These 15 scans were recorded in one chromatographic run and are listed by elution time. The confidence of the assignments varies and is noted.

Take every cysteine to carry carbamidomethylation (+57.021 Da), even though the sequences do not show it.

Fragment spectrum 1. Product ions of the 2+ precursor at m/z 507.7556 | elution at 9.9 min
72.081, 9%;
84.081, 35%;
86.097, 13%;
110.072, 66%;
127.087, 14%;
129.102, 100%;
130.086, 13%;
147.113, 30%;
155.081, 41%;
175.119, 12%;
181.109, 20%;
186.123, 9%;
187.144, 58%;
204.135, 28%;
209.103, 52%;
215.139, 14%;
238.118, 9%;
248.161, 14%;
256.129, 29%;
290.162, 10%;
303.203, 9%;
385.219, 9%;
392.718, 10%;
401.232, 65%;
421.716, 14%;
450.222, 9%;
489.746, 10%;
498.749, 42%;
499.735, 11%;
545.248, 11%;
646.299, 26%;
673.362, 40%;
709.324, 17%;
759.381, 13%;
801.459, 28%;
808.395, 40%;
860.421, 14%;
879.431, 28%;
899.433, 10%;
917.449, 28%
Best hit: PGTLTCHTK 0.99
Labelled peaks:
- y_1-H2O, 129.102
- Imm-H, 110.072
- internal TL-CO, 187.144
- precursor-H2O^2, 498.749
- b_2, 155.081
- Imm-K-NH3, 84.081
- y_1, 147.113
- b_3, 256.129
- y_8, 917.449
- y_5, 646.299
- internal TL, 215.139
- a_2, 127.087
- y_2, 248.161
- y_7, 860.421
- y_7-H2O^2, 421.716
- y_6, 759.381
- y_1-NH3, 130.086
- Imm-L/I, 86.097
- y_4, 545.248
- y_8-H2O, 899.433
- y_3, 385.219
- y_8-H2O^2, 450.222
- b_3-H2O, 238.118

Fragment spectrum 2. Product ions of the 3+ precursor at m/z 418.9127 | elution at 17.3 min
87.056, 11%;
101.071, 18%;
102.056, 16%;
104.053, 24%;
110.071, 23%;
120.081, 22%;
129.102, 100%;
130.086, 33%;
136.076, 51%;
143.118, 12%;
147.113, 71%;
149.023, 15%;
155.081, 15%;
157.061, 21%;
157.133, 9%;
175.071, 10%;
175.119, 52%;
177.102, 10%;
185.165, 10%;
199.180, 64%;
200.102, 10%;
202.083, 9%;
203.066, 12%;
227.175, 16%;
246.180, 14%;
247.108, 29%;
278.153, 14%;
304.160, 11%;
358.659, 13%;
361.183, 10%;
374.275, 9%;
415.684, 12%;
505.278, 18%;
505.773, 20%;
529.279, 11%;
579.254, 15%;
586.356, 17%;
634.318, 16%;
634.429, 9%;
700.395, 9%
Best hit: LIQAQNPDVKK picked at isotope +1 0.98
Labelled peaks:
- y_1-H2O, 129.102
- y_1, 147.113
- a_2, 199.180
- y_1-NH3, 130.086
- Imm-Q, 101.071
- y_9-H2O^2, 505.278
- y_5, 586.356
- b_2, 227.175
- Imm-N, 87.056
- y_6, 700.395
- y_3, 374.275

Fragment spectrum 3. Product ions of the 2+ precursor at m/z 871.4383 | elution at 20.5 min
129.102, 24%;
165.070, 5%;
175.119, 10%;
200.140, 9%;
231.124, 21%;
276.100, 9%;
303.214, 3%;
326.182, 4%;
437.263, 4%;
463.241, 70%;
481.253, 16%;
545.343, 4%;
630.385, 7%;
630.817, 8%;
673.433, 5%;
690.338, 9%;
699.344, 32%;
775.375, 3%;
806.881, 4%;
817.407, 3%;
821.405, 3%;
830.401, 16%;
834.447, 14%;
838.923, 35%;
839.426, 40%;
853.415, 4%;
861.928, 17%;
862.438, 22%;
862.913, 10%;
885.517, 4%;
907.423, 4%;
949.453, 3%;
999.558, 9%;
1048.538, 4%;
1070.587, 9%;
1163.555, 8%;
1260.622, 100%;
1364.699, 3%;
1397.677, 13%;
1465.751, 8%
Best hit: GSAKHPDVDKMVEATR picked at isotope +1 0.90
Labelled peaks:
- y_11, 1260.622
- b_5-H2O, 463.241
- y_12^2, 699.344
- precursor-H2O^2, 861.928
- b_5, 481.253
- y_7, 834.447
- y_12, 1397.677
- y_1, 175.119
- internal AK, 200.140
- y_12-H2O^2, 690.338
- y_11^2, 630.817
- y_10, 1163.555
- b_9, 907.423
- y_9, 1048.538
- b_4-H2O, 326.182
- b_8-NH3, 775.375

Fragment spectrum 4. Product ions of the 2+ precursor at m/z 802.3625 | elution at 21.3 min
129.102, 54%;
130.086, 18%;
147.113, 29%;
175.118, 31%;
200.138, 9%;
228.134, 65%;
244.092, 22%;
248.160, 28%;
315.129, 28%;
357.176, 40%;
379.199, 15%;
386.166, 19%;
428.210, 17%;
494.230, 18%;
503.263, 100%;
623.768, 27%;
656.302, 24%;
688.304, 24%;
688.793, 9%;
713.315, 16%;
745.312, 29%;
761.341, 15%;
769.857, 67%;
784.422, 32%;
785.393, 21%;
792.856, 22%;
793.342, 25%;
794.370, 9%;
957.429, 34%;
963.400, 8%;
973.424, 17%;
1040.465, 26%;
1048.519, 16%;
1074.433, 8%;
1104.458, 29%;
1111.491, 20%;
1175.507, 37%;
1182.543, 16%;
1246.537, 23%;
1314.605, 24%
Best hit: INEAAM[Oxidation]GYKDDMTK picked at isotope +1 0.98
Labelled peaks:
- precursor-CH4SO^2, 769.857
- b_2, 228.134
- y_1-H2O, 129.102
- b_3, 357.176
- y_10, 1175.507
- y_8, 957.429
- y_13^2, 745.312
- y_1, 147.113
- y_9, 1104.458
- internal NEA, 315.129
- y_2, 248.160
- y_11^2, 623.768
- y_9-CH4SO, 1040.465
- precursor-NH3^2, 793.342
- y_12^2, 688.304
- y_11, 1246.537
- internal NE, 244.092
- precursor-H2O^2, 792.856
- internal NEAA, 386.166
- y_4, 494.230
- y_1-NH3, 130.086
- b_4, 428.210
- y_11-CH4SO, 1182.543
- y_13-CH4SO^2, 713.315
- y_3, 379.199
- a_2, 200.138

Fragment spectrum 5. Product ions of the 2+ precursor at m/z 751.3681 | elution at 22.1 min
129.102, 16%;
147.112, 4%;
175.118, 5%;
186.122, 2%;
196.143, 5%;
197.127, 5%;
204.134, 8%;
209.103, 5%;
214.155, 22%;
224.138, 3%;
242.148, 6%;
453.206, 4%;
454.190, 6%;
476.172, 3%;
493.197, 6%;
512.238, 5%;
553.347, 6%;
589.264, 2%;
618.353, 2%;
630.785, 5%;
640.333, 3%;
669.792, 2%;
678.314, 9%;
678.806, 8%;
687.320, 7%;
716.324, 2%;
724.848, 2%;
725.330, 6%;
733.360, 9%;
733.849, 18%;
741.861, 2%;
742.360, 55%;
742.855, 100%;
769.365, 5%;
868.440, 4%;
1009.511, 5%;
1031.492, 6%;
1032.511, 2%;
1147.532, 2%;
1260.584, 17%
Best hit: QINDYVEKGTQGK with a sodium ion in place of a proton (+21.982 Da); the site is not settled 0.90
Labelled peaks:
- precursor-NH3^2, 742.855
- precursor-H2O^2, 742.360
- a_2, 214.155
- y_11, 1260.584
- y_1-H2O, 129.102
- b_6, 733.360
- b_12^2, 678.314
- y_12-NH3^2, 678.806
- y_2, 204.134
- y_12^2, 687.320
- y_9, 1031.492
- b_4-NH3, 454.190
- b_2, 242.148
- y_7, 769.365
- y_11^2, 630.785
- y_1, 147.112
- b_4-H2O, 453.206
- y_8, 868.440
- b_2-H2O, 224.138
- y_2-H2O, 186.122
- b_6-NH3, 716.324
- y_6, 618.353
- b_12-NH3^2, 669.792

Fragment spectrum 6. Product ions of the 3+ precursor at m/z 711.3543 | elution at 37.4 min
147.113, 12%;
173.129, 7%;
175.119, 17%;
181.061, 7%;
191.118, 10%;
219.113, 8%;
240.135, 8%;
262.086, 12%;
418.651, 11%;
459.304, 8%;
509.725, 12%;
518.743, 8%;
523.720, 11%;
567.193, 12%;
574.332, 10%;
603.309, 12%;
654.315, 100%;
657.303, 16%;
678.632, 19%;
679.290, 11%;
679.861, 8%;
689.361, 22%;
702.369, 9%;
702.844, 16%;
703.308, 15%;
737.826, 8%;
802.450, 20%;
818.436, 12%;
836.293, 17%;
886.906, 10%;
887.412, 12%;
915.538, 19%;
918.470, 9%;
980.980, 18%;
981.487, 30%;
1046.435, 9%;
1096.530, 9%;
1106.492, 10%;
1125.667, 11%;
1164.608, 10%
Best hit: GLPGDCHPGDPILIDDGKVR picked at isotope +1 0.90
Labelled peaks:
- y_18^2 13C, 981.487
- y_6, 689.361
- y_7, 802.450
- y_8, 915.538
- y_18^2, 980.980
- y_1, 175.119
- y_10, 1125.667
- y_5, 574.332
- y_4, 459.304

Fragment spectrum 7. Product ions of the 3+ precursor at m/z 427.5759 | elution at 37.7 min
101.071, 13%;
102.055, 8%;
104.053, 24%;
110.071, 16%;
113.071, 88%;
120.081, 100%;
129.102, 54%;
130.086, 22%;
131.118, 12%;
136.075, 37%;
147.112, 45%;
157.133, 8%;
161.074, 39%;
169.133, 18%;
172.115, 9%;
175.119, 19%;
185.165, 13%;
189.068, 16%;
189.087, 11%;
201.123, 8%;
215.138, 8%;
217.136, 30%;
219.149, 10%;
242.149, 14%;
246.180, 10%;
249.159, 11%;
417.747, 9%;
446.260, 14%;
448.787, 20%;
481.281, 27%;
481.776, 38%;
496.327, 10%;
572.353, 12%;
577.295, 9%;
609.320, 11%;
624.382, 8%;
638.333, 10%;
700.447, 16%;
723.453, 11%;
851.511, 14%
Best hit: GMIQQVQHLVK 0.99
Labelled peaks:
- y_1-H2O, 129.102
- y_1, 147.112
- a_2, 161.074
- y_8-NH3^2, 481.776
- Imm-M, 104.053
- y_1-NH3, 130.086
- b_2, 189.068
- Imm-H, 110.071
- y_7, 851.511
- Imm-Q, 101.071
- y_6, 723.453
- y_2, 246.180
- y_4, 496.327
- y_7-NH3^2, 417.747
- y_5, 624.382

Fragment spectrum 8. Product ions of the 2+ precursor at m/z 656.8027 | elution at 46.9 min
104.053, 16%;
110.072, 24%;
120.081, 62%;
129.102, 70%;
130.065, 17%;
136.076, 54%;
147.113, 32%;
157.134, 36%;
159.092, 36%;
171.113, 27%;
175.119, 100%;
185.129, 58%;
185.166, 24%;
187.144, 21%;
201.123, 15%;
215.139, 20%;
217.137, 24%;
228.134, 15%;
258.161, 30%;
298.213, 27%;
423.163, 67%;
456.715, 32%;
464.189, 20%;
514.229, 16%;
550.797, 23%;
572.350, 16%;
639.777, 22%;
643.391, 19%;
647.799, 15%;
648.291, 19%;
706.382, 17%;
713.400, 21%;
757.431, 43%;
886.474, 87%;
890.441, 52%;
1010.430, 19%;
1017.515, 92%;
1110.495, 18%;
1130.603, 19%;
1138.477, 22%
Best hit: unidentified

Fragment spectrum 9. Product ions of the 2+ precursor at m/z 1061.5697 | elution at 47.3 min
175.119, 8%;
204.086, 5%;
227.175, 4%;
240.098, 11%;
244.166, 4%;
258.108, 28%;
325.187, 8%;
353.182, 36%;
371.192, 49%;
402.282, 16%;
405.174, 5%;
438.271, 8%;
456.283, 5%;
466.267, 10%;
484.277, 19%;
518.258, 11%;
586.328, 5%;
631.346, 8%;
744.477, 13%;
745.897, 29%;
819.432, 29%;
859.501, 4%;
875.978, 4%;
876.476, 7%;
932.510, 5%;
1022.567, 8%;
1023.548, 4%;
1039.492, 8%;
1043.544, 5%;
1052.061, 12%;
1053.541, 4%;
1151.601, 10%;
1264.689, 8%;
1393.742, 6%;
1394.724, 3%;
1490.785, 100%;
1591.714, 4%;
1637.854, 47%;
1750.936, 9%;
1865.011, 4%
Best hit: EQIIFPEIEYDKVDKVR picked at isotope +1 0.85; else EQLIFPEIEYDKVDKVR picked at isotope +1 0.15
Labelled peaks under the best match:
- y_12, 1490.785
- b_3, 371.192
- y_13, 1637.854
- b_3-H2O, 353.182
- y_13^2, 819.432
- y_12^2, 745.897
- b_2, 258.108
- b_4, 484.277
- y_3, 402.282
- y_6, 744.477
- precursor-H2O^2, 1052.061
- b_2-H2O, 240.098
- b_4-H2O, 466.267
- y_9, 1151.601
- y_14, 1750.936
- y_10, 1264.689
- y_1, 175.119
- y_8, 1022.567
- b_5, 631.346
- y_14^2 13C, 876.476
- y_11, 1393.742
- a_4, 456.283
- y_15^2, 932.510
- y_14^2, 875.978
- internal II, 227.175
- y_7, 859.501

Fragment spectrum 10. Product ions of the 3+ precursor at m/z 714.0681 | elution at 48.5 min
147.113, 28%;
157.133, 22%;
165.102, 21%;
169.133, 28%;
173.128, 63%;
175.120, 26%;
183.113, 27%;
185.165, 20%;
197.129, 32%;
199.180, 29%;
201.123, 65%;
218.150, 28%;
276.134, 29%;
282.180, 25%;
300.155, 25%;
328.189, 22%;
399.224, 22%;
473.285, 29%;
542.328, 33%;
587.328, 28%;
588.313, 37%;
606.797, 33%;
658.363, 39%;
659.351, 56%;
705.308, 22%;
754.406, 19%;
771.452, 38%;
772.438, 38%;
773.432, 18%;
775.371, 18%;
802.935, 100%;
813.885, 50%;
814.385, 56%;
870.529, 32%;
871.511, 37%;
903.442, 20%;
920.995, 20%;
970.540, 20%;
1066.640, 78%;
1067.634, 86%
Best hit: VTVN[Deamidated]GVDM[Oxidation]KLPVVLANGQIR 0.50; else VTVNGVDM[Oxidation]KLPVVLAN[Deamidated]GQIR 0.30
Labelled peaks under the best match:
- y_10 13C, 1067.634
- y_10, 1066.640
- b_2, 201.123
- a_2, 173.128
- y_6, 658.363
- y_7, 771.452
- y_8, 870.529
- y_4, 473.285
- y_5, 587.328
- b_2-H2O, 183.113
- y_1, 175.120
- b_3-H2O, 282.180
- y_18^2, 970.540
- y_17^2, 920.995

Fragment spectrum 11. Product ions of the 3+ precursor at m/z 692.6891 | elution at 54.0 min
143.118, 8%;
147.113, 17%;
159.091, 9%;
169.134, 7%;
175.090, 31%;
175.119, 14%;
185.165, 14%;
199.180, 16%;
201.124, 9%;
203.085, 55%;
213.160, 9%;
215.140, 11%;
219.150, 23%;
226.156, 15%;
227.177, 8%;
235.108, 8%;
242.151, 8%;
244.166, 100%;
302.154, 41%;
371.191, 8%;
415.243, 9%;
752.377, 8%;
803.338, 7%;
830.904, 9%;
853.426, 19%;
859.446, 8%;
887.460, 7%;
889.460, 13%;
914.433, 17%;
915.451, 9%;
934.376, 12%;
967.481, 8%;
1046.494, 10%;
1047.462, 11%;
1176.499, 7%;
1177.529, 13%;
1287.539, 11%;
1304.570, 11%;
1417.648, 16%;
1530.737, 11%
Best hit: MAVIIKELMNGCDKLDPK picked at isotope +1 0.30; else MAVIIKELMN[Deamidated]GCDKLDPK 0.05
Labelled peaks under the best match:
- y_2, 244.166
- b_2, 203.085
- b_3, 302.154
- a_2, 175.090
- y_1, 147.113
- y_8-H2O, 914.433
- internal II-CO, 199.180
- y_2-H2O, 226.156
- internal VI-CO, 185.165
- y_10, 1177.529
- y_13-NH3, 1530.737
- y_9, 1046.494
- internal VI, 213.160
- internal II, 227.177
- y_15^2, 887.460

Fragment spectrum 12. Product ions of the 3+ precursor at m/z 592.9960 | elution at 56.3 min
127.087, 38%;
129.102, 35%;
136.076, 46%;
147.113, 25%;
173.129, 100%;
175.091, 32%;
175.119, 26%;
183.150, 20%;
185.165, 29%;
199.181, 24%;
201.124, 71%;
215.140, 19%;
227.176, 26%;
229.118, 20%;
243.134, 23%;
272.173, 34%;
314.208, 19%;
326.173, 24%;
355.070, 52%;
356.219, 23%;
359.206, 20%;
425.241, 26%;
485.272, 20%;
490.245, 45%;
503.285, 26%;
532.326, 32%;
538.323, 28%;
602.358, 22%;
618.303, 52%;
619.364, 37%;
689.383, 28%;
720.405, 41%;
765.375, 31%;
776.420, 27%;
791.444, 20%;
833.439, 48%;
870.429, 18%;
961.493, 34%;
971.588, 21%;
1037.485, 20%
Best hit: LGSQVTVLDAATSFLPR picked at isotope +2 0.90
Labelled peaks:
- y_6, 720.405
- y_5, 619.364
- y_2, 272.173
- y_4, 532.326
- y_1, 175.119
- b_5, 485.272
- y_7, 791.444

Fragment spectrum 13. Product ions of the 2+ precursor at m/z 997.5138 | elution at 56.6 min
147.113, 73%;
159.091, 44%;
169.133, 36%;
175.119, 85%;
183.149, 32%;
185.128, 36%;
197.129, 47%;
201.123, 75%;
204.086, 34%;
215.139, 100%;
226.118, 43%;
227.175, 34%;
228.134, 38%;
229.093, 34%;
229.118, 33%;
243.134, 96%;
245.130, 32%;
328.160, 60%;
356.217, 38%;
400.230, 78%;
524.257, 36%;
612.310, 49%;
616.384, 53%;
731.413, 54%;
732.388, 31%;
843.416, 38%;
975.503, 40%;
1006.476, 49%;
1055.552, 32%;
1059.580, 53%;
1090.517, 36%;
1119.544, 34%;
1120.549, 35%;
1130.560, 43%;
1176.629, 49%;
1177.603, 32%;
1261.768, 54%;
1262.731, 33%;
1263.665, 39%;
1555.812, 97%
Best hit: EILLNQYLYYGVMM[Oxidation]VK picked at isotope +1 0.45; else EILLNQYLYYGVM[Oxidation]MVK picked at isotope +1 0.40
Labelled peaks under the best match:
- a_2, 215.139
- b_2, 243.134
- y_1, 147.113
- y_8, 1006.476
- y_7, 843.416
- b_3, 356.217
- y_4, 524.257
- y_9 13C, 1120.549
- y_9, 1119.544
- y_9-CH4SO, 1055.552

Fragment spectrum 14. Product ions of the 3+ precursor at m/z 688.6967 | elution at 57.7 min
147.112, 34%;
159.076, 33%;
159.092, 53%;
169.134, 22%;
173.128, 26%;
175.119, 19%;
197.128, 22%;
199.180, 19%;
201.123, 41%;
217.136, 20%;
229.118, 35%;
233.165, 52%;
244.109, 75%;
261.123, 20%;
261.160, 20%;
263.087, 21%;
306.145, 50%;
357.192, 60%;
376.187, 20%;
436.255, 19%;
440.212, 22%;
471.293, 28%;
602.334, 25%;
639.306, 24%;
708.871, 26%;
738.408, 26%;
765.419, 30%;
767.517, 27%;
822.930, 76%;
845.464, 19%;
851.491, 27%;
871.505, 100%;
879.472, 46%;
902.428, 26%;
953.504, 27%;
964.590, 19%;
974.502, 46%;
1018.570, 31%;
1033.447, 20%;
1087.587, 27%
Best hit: EAIDVPVNEMLIVELYSK picked at isotope +2 0.35; else EAIDVPVN[Deamidated]EMLIVELYSK picked at isotope +1 0.15
Labelled peaks under the best match:
- y_1, 147.112
- y_7, 851.491
- y_6, 738.408
- y_8, 964.590

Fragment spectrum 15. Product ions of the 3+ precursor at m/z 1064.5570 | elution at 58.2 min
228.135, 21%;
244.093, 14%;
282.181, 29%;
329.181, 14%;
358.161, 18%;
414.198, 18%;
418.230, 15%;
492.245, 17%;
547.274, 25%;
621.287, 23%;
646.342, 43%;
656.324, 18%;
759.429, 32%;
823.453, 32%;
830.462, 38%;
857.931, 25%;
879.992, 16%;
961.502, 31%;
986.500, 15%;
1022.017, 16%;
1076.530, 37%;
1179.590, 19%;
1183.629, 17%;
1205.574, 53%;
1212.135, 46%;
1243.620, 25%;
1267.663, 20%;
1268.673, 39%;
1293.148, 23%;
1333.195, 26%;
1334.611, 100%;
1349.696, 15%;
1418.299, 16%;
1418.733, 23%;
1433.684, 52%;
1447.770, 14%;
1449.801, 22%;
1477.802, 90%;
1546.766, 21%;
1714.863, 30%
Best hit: SGALYLVQDSIAGLSDYLSGAN[Deamidated]KDFSNVGVK picked at isotope +2 0.25; else SGALYLVQDSIAGLSDYLSGANKDFSN[Deamidated]VGVK picked at isotope +2 0.20
Labelled peaks under the best match:
- y_16, 1714.863
- y_16^2, 857.931
- y_24^2, 1243.620
- y_14-H2O, 1418.733
- y_25^2, 1293.148
- y_11, 1179.590
- b_5, 492.245
- y_20^2, 1022.017
- y_26^2, 1349.696
- y_19^2, 986.500
- b_4, 329.181

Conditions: Digest: trypsin.